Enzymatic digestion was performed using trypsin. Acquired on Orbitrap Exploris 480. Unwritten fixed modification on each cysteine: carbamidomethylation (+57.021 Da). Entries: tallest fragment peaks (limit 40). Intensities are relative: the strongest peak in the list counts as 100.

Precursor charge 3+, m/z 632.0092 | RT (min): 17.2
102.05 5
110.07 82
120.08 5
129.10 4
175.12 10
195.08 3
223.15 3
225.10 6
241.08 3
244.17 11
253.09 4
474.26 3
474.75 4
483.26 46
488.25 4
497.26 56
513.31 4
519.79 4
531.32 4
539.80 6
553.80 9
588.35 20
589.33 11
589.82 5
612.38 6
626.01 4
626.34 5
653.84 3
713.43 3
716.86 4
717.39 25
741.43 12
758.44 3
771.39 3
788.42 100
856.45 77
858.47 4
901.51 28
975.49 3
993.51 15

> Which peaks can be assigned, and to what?
102.05: imm E; 110.07: imm H; 175.12: y1; 225.10: int(DH-CO); 253.09: int(DH); 488.25: b9-H2O^2; 497.26: b9^2; 513.31: b5; 519.79: y10^2; 531.32: y5; 553.80: b10^2; 588.35: y6; 612.38: b6; 626.01: p-H2O^3; 626.34: p-H2O^3 iso1; 653.84: b12^2; 713.43: a7; 716.86: b14-H2O^2; 717.39: y7; 741.43: b7; 771.39: y8-NH3; 788.42: y8; 856.45: b8; 901.51: y9; 975.49: b9-H2O; 993.51: b9

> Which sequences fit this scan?
GRVSLVEDHIAEGSVAVR, probability 99%

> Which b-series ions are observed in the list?
b5, b6, b7, b8, b9, b10 and b12.

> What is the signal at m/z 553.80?
That's b10^2 at m/z 553.80, in other words the first 10 residues (GRVSLVEDHI), charge 2+.

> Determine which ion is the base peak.
m/z 788.42 = y8; the last 8 residues (AEGSVAVR), charge 1+.